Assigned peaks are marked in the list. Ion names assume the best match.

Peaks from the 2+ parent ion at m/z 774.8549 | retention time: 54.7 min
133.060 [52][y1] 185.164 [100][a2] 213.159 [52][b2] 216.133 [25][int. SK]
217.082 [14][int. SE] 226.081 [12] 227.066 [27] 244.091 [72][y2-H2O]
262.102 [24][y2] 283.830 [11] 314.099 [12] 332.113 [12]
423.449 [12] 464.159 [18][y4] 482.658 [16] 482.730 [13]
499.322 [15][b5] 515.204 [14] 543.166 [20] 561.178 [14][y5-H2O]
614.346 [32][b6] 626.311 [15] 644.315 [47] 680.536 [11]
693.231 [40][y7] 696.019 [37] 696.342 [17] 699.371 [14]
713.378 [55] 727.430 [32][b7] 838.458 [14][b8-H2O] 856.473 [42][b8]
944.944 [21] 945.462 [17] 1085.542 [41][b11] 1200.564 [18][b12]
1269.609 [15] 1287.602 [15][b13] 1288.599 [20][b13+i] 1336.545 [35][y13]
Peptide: IVSKADLEGGDN(deam)SEN (98%)
Elemental formula: C62H101N17O29
Calculated monoisotopic mass: 1547.6951 Da
Precursor error: +0.1 ppm
Intensity explained: 63%
Cleavages seen: 9 of 14
Protein match: Large ribosomal subunit protein uL16 (rplP, A0A3E2V8F7)
Position in protein: 131-145
Organism: Enterocloster citroniae
Measured neutral mass: 1547.695 Da
Order taken from the database: I1-V2, S3-A5, G9-D11

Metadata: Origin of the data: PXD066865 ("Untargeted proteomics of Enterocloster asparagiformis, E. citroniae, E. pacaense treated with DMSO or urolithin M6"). Sample details: material: cell lysate; treatment: vehicle (DMSO); time: 4 h. Digestion protease: trypsin. Instrument for these spectra: Orbitrap Fusion.